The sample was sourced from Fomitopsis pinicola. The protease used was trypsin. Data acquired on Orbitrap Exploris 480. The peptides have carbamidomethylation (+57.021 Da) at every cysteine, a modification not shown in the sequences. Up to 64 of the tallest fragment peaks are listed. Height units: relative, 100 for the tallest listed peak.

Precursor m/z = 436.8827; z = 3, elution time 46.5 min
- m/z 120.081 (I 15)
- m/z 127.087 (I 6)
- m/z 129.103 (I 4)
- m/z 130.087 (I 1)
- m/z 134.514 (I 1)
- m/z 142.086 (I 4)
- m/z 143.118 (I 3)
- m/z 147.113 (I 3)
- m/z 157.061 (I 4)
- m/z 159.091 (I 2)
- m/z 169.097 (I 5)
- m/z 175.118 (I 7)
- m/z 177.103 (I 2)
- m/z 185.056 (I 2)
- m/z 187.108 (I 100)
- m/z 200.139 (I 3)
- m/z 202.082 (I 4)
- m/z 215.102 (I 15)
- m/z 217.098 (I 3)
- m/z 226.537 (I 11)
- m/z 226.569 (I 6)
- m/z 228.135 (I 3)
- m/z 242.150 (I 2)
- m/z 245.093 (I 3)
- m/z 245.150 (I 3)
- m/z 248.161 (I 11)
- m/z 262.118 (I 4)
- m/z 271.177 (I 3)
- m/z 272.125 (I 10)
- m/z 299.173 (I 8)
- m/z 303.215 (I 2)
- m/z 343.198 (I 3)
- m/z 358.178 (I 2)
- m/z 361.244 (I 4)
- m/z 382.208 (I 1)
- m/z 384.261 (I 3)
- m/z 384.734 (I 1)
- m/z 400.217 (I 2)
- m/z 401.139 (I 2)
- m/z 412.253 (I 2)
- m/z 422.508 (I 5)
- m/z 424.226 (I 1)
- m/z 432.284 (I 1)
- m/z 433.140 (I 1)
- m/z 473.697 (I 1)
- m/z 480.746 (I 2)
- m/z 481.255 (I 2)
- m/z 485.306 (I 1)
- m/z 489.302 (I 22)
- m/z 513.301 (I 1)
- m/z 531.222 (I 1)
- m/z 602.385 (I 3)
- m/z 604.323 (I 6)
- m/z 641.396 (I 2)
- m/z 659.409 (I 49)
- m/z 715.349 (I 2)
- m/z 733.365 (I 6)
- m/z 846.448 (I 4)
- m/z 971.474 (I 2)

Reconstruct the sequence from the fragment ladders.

For precursor m/z 436.8827 and charge 3+: neutral mass 1307.626 Da.

Reading the y ions from the C-terminus, with water plus a proton (19.018) as the start:
y1 175.118: +156.100 = R
y2 303.215: +128.097 = K
y3 489.302: +186.087 = W
y4 604.323: +115.021 = D
y5 733.365: +129.042 = E
y6 846.448: +113.083 = L/I
From the last y ion to the intact peptide (MH+): 462.19 = residues not identified by this step

That gives [462.19 Da]LEDWKR; these steps do not settle the rest. L is written for L/I.

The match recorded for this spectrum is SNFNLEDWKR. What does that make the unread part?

Gap 462.19 -> SNFN (462.186)
Calculated mass 1307.626 Da; observed 1307.626 Da.

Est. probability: 99%
What each peak is: y1 at 175.118 | y2 at 303.215 | y3 at 489.302 | y3(2+) at 245.150 | y4 at 604.323 | y5 at 733.365 | y6 at 846.448 | y7(2+) at 480.746 | b2 at 202.082 | y5-H2O at 715.349 | y5-H2O(2+) at 358.178 | b2-NH3 at 185.056 | immonium F at 120.081 | immonium W at 159.091
Further peaks fit a co-eluting peptide: DVGIGALTK, charge 2, m/z 437.26; its peaks: y1 at 147.113 | b2 at 215.102 | y2 at 248.161 | b3 at 272.125 | y3 at 361.244 | y4 at 432.284 | y6 at 602.385 | y7 at 659.409